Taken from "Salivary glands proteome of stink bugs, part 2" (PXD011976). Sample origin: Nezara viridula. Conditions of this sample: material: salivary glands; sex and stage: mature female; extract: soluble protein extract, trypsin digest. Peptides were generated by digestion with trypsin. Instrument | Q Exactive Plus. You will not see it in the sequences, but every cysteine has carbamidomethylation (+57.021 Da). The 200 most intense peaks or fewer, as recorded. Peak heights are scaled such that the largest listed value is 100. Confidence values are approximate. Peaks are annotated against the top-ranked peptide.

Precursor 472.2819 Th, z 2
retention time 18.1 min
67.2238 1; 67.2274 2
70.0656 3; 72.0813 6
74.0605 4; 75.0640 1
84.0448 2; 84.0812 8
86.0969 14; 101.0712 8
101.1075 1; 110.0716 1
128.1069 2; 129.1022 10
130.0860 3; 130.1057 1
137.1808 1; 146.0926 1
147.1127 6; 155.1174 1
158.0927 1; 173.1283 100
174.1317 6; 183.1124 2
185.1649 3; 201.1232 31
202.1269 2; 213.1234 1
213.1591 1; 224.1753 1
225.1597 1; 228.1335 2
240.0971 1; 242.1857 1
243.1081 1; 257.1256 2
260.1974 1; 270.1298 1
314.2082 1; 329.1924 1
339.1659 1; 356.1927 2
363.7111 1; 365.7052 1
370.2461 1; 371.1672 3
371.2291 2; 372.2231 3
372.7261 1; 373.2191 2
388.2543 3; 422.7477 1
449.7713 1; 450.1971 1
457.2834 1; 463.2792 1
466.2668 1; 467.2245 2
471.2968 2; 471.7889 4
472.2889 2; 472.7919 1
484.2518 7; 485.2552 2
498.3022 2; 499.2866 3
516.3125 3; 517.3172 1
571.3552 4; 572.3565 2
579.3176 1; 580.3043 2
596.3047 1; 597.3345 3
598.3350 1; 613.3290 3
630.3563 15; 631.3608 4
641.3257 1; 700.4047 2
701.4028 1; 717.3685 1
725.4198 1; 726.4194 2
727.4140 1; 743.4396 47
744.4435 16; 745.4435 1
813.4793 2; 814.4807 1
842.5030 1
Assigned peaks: 147.1127 y1 +K, 260.1974 y2 +I, 388.2543 y3 +Q, 516.3125 y4 +Q, 630.3563 y5 +N, 743.4396 y6 +L, 372.2231 y6++, 842.5030 y7 +V, 201.1232 b2 +TV, 314.2082 b3 +L, 129.1022 y1-H2O, 130.0860 y1-NH3, 242.1857 y2-H2O, 370.2461 y3-H2O, 371.2291 y3-NH3, 498.3022 y4-H2O, 499.2866 y4-NH3, 613.3290 y5-NH3, 726.4194 y6-NH3, 363.7111 y6-NH3++, 183.1124 b2-H2O, 74.0605 a1, 173.1283 a2, 463.2792 precursor-H2O++, 185.1649 VL-CO internal, 213.1591 VL internal, 228.1335 LN internal, 243.1081 NQ internal, 257.1256 QQ internal, 356.1927 LNQ internal, 371.1672 NQQ internal, 484.2518 LNQQ internal, 72.0813 immonium V, 84.0448 immonium Q-NH3, 84.0812 immonium K-NH3, 86.0969 immonium L/I, 101.0712 immonium Q, 101.1075 immonium K, 75.0640 a1 M+1, 130.1057 y1-H2O M+1, 174.1317 a2 M+1, 202.1269 b2 M+1, 372.7261 y6++ M+1, 485.2552 LNQQ internal M+1, 517.3172 y4 M+1, 631.3608 y5 M+1, 744.4435 y6 M+1, 745.4435 y6 M+2
Peptide candidates:
- TVLNQQIK [0.99]
Chemical formula: C41H74N12O13
Precursor mass error: -0.6 ppm
Intensity explained: 87%
Source protein: Neuropeptide (NEZAVI_LOCUS7251, A0A9P0H8M8)
Taxon: Nezara viridula